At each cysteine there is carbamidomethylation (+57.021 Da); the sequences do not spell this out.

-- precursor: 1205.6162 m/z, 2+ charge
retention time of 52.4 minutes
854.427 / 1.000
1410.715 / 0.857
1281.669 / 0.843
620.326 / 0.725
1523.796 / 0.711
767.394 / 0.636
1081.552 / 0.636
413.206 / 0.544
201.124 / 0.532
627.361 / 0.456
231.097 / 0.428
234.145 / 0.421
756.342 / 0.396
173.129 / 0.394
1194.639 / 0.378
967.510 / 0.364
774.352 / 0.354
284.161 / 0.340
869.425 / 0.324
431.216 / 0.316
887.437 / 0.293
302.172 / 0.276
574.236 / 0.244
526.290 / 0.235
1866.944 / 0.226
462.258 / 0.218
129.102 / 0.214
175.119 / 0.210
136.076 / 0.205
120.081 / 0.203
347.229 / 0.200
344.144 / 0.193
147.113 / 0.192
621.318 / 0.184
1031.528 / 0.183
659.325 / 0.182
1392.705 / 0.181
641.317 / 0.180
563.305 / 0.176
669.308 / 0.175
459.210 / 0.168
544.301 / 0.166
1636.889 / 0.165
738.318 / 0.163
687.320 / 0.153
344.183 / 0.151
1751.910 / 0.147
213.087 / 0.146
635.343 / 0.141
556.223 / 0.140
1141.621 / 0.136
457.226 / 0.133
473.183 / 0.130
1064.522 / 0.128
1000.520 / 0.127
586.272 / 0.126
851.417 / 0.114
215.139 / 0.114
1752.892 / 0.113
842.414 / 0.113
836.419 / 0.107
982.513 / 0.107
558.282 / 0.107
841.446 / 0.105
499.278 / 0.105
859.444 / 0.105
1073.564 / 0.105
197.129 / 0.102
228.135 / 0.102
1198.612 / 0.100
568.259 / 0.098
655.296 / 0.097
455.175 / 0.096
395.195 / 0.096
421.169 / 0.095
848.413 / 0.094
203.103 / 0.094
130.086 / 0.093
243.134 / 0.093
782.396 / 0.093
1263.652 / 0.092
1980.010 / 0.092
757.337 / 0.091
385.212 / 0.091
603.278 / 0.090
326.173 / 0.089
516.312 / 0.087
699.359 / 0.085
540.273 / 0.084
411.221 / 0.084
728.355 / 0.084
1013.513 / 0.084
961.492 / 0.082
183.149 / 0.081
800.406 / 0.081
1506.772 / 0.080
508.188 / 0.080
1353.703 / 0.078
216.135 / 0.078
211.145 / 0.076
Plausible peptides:
1. SLTELDDLLESLNLSFGTDISK | 99%
Intensity explained: 74% | Bonds covered: 20 of 21 | Neutral mass: 2409.218 Da | Order taken from the database: S1-L2
Peak identities:
147.11 → y1 +K
234.15 → y2 +S
347.23 → y3 +I
462.26 → y4 +D
563.31 → y5 +T
620.33 → y6 +G
767.39 → y7 +F
854.43 → y8 +S
967.51 → y9 +L
1081.55 → y10 +N
1194.64 → y11 +L
1281.67 → y12 +S
1410.72 → y13 +E
1523.80 → y14 +L
1636.89 → y15 +L
1751.91 → y16 +D
1866.94 → y17 +D
1980.01 → y18 +L
201.12 → b2 +SL
302.17 → b3 +T
431.22 → b4 +E
544.30 → b5 +L
659.33 → b6 +D
774.35 → b7 +D
887.44 → b8 +L
1000.52 → b9 +L
129.10 → y1-H2O
130.09 → y1-NH3
216.14 → y2-H2O
836.42 → y8-H2O
1064.52 → y10-NH3
1263.65 → y12-H2O
1392.71 → y13-H2O
1506.77 → y14-NH3
284.16 → b3-H2O
413.21 → b4-H2O
526.29 → b5-H2O
641.32 → b6-H2O
756.34 → b7-H2O
869.43 → b8-H2O
982.51 → b9-H2O
173.13 → a2
859.44 → a8
197.13 → internal LT-H2O
203.10 → internal TE-CO
213.09 → internal TE-H2O
215.14 → internal LT
228.14 → internal LN
231.10 → internal TE
243.13 → internal EL
326.17 → internal LTE-H2O
344.14 → internal LDD
344.18 → internal LTE
421.17 → internal FGTD
459.21 → internal TELD
120.08 → immonium F

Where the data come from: Enzymatic digestion was performed using trypsin. Acquired on Q Exactive HF with HCD.